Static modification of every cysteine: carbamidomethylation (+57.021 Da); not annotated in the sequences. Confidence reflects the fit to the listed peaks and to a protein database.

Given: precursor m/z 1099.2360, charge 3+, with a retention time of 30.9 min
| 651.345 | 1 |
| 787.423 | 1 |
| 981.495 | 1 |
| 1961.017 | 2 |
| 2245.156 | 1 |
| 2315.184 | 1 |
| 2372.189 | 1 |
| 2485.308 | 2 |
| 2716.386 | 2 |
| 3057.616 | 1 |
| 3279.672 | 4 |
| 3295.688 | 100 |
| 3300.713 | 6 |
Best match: HTVELACPADKIPEELVIDLAGHDIGDVIR - 0.90
PTMs: only the fixed ones; Share of listed intensity explained: 91%; Bond coverage: 8 of 29; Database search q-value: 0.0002; Protein: Large ribosomal subunit protein bL25 (rplY, Q9AAV8); Protein positions: 130-159; Species: Caulobacter vibrioides
Marked peaks: {"parent": 3295.688, "y18": 1961.017, "y23": 2485.308, "y25": 2716.386, "y28": 3057.616, "b22": 2372.189, "y7": 787.423, "b21": 2315.184, "y9": 981.495, "b6": 651.345}

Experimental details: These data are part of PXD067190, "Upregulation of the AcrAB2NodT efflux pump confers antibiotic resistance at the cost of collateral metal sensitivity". Source organism: Caulobacter vibrioides. Experimental condition: material: whole cells (total protein fraction). Cleavage enzyme: trypsin. Measured on timsTOF Pro.